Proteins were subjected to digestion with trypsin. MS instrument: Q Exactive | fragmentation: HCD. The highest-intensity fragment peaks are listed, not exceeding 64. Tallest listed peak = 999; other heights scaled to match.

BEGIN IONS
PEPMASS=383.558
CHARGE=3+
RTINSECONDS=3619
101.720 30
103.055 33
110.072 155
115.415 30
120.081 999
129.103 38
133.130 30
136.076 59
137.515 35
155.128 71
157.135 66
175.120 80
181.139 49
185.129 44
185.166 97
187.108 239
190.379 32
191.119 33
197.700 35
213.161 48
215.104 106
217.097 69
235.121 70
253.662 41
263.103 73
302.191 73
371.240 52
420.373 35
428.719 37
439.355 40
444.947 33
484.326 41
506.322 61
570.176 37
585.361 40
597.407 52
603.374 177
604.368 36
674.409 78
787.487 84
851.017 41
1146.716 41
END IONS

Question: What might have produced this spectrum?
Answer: FDVLAPHLTK[Label:13C(6)15N(2)]
Probability: 0.99
Close rivals: nothing close

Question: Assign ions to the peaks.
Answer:
m/z 120.081: imm F
m/z 187.108: internal-DV-CO
m/z 603.374: y5+
m/z 110.072: imm H
m/z 215.104: internal-DV
m/z 185.166: internal-VL-CO
m/z 787.487: y7+
m/z 674.409: y6+
m/z 302.191: y5++
m/z 263.103: b2+
m/z 155.128: y1+
m/z 235.121: internal-PH
m/z 157.135: internal-LA-CO
m/z 506.322: y4+
m/z 213.161: internal-VL
m/z 185.129: internal-LA
m/z 253.662: y4++
m/z 585.361: y5-H2O+

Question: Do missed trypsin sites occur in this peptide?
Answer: No, none.

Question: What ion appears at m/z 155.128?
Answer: m/z 155.128 is labelled y1+, which refers to the last residue (K), charge 1+.

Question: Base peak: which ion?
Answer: The signal at m/z 120.081 is annotated imm F: the immonium ion of phenylalanine.